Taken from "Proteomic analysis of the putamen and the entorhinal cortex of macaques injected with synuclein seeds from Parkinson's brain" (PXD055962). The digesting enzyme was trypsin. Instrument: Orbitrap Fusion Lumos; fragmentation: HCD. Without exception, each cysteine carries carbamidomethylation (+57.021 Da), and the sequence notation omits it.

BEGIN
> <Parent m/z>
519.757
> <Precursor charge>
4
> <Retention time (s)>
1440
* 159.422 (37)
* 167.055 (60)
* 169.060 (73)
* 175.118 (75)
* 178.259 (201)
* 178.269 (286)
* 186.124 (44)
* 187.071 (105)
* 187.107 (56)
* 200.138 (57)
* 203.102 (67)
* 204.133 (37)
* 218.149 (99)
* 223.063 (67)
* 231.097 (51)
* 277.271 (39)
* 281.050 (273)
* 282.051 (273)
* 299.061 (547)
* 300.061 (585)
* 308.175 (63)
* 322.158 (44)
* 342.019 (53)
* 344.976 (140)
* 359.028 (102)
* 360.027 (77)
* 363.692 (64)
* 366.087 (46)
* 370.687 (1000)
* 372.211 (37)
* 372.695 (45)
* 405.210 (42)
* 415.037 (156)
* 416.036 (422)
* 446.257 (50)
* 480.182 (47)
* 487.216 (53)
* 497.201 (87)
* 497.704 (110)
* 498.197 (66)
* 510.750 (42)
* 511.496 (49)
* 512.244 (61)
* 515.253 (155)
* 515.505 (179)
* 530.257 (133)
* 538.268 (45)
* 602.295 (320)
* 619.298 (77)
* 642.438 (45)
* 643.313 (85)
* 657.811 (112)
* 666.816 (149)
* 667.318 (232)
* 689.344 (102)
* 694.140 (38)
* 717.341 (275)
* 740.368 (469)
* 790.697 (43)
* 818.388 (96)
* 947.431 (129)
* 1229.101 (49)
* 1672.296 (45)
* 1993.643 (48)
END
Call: GKEGSALTEGAKEEGGEEVAK (confident)
Chemical formula: C85H142N24O36 | Matched intensity: 27% | Bonds covered: 11 of 20 | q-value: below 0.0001 | Protein match: Erythrocyte membrane protein band 4.1 like 3 (EPB41L3, A0A2I3LM92) | Residues: 1168-1188
Peak labels: 186.124 -> b2, 200.138 -> y2-18, 218.149 -> y2, 363.692 -> b8-18^2, 372.695 -> b8^2, 446.257 -> y4, 512.244 -> b6-18, 515.253 -> parent-18^4, 515.505 -> parent-17^4, 530.257 -> b6, 538.268 -> y10^2, 602.295 -> y12^2, 657.811 -> y13-18^2, 666.816 -> y13^2, 667.318 -> y13^2 M+1, 689.344 -> y7, 717.341 -> y14^2, 818.388 -> y8, 947.431 -> y9